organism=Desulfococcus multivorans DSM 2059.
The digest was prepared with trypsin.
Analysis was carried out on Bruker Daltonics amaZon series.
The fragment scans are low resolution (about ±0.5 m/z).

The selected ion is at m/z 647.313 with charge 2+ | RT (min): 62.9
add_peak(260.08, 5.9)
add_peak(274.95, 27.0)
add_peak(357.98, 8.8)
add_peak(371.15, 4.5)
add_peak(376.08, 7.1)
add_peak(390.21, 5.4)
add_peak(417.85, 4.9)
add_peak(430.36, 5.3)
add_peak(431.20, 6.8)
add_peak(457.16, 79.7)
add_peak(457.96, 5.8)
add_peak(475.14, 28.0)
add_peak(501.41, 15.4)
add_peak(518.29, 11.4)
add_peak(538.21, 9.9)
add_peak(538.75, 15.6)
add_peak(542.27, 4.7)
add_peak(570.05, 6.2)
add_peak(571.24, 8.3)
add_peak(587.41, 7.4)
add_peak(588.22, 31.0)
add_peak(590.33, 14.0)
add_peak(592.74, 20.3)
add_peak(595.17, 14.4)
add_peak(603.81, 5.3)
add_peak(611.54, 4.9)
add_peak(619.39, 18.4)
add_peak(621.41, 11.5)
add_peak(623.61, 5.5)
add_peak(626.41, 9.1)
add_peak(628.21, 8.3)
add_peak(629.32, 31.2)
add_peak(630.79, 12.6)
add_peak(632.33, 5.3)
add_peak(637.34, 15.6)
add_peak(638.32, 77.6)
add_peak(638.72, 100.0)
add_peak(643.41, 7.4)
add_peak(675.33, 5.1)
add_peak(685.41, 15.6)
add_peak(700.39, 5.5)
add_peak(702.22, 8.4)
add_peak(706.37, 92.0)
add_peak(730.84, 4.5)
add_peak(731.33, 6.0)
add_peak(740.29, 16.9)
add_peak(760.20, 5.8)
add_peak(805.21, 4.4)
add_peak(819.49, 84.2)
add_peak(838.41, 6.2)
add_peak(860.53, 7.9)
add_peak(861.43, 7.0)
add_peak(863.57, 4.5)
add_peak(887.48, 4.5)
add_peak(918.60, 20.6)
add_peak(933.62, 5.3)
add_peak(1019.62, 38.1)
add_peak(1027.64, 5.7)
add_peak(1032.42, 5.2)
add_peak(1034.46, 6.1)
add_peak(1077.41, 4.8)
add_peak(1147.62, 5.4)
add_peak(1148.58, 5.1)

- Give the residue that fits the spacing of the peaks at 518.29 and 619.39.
  That is a gap of 101.10, so it matches threonine (T) (residue mass 101.05).

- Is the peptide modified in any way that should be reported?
  Yes, the peptide is modified: carbamidomethylation on C2.

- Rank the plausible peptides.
  NC(cam)TVLSTEELK
ID confidence: 0.99
Also possible: none in contention

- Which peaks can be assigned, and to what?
  - y2, 260.08
- b2, 274.95
- y3-H2O, 371.15
- b3, 376.08
- b4-H2O, 457.16
- b4-H2O iso1, 457.96
- b4, 475.14
- y9-H2O++ or y4-NH3, 501.41
- y4, 518.29
- b5-NH3, 571.24
- b5, 588.22
- y10++, 590.33
- y5, 619.39
- p-H2O++, 638.72
- b6, 675.33
- y6, 706.37
- y7, 819.49
- b8-H2O, 887.48
- y8, 918.60
- y9, 1019.62
- b9, 1034.46
- b10, 1147.62